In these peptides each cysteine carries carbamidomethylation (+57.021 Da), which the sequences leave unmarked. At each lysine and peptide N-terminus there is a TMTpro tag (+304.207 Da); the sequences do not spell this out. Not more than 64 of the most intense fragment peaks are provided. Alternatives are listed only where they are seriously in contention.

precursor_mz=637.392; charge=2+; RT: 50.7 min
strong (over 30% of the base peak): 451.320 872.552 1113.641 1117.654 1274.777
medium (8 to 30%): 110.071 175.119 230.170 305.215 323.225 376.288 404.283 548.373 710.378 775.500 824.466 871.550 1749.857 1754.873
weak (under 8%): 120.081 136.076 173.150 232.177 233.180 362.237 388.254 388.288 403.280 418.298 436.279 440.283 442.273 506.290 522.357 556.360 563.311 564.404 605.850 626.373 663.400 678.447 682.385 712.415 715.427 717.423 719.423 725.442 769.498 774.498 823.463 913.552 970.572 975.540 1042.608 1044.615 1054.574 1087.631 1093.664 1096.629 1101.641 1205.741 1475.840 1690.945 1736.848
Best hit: GGSGFLK (confidence 90%)
Modified residues: only the fixed ones
Monoisotopic mass: 1272.7687 Da
Cleavages seen: 5 of 6
Species: Rattus norvegicus
Measured neutral mass: 1272.769 Da
Order not fixed by the main ion series: G2-S3
Annotated peaks: 120.081 -> imm F, 305.215 -> whole tag, 362.237 -> b1, 451.320 -> y1, 506.290 -> b3, 563.311 -> b4, 564.404 -> y2, 682.385 -> a5, 710.378 -> b5, 823.463 -> b6

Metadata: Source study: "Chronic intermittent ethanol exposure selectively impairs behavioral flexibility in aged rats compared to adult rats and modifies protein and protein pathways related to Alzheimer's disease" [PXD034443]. The origin of the sample is Rattus norvegicus. Sample details: material: hippocampus; time: young adult (8 weeks old at start); tmt mix: ethanol gavage and water gavage rats; fraction: 14. The proteins were cleaved with trypsin. Analysis was carried out on Q Exactive HF.